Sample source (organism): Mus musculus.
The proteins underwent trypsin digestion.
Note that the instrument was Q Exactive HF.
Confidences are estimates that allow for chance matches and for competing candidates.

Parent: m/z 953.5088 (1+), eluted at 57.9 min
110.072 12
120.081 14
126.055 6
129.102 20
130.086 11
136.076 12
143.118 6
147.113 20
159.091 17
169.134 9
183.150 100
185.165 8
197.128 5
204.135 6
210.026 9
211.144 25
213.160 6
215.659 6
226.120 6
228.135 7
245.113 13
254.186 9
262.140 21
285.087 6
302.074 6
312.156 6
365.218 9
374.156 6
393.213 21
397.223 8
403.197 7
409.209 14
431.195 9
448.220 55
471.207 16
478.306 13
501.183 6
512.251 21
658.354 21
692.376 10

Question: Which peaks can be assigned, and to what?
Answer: y1 at 147.113; y2 at 262.140; y3 at 448.220; y5 at 658.354; b4 at 393.213; b6 at 692.376; y1-H2O at 129.102; a2 at 197.128; a4 at 365.218; PIW internal at 397.223; PIWD internal at 512.251; W immonium at 159.091

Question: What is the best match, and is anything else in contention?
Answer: (pyro)-QLAPIWDK
Estimated confidence: firm
Runners-up: none close

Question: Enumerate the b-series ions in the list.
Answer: b4 and b6.

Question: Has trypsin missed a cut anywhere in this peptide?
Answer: The peptide contains none.

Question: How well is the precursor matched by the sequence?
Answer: The calculated m/z equals 953.5091; accordingly, the error equals -0.3 ppm.

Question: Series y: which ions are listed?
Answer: y1, y2, y3 and y5.